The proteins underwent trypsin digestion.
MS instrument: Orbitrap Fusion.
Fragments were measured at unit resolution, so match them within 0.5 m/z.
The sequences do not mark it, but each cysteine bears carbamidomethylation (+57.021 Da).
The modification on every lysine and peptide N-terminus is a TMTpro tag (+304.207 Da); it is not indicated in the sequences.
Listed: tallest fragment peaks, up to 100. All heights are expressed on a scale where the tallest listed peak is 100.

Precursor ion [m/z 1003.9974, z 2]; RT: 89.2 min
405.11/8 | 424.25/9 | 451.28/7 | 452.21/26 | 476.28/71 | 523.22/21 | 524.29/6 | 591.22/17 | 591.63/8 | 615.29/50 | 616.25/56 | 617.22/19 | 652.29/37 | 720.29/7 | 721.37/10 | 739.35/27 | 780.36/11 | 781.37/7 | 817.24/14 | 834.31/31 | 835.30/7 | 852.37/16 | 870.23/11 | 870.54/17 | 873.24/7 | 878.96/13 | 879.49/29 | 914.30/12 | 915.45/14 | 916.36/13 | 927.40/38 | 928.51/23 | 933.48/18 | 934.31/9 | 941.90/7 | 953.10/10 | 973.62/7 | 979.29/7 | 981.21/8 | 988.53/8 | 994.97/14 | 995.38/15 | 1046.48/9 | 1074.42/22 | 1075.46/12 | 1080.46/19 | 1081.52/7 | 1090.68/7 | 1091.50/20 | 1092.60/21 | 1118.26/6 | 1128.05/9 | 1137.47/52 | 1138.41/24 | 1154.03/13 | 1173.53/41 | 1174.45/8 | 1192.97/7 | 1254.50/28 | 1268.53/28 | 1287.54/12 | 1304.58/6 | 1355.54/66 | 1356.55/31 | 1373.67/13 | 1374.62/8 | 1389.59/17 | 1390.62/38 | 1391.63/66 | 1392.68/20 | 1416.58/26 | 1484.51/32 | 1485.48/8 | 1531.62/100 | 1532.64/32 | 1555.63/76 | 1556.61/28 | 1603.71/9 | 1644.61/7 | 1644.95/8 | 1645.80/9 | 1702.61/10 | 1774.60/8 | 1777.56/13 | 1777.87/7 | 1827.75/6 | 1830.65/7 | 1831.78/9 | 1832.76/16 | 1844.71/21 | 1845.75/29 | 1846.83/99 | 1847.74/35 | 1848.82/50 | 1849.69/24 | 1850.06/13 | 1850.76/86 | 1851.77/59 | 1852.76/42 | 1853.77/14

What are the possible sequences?
FAESMGFVNEDLSTR - confident

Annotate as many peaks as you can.
mz,ion
424.25,a1
452.21,b1
476.28,y4
523.22,b2
524.29,b2 iso1
591.22,y5
652.29,b3
720.29,y6
721.37,b4-H2O
739.35,b4
834.31,y7
835.30,y7 iso1
852.37,b5-H2O
870.23,b5
927.40,b6
928.51,b6 iso1
933.48,y8
934.31,y8 iso1
994.97,prec-H2O++
1046.48,a7
1074.42,b7
1075.46,b7 iso1
1080.46,y9
1081.52,y9 iso1
1137.47,y10
1138.41,y10 iso1
1173.53,b8
1174.45,b8 iso1
1268.53,y11
1287.54,b9
1355.54,y12
1356.55,y12 iso1
1416.58,b10
1484.51,y13
1485.48,y13 iso1
1531.62,b11
1532.64,b11 iso1
1555.63,y14
1556.61,y14 iso1
1644.61,b12
1832.76,b14

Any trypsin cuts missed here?
It has none.

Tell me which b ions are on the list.
b1, b2, b3, b4, b5, b6, b7, b8, b9, b10, b11, b12 and b14.

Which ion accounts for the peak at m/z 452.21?
m/z 452.21 = b1; the first residue (F), charge 1+.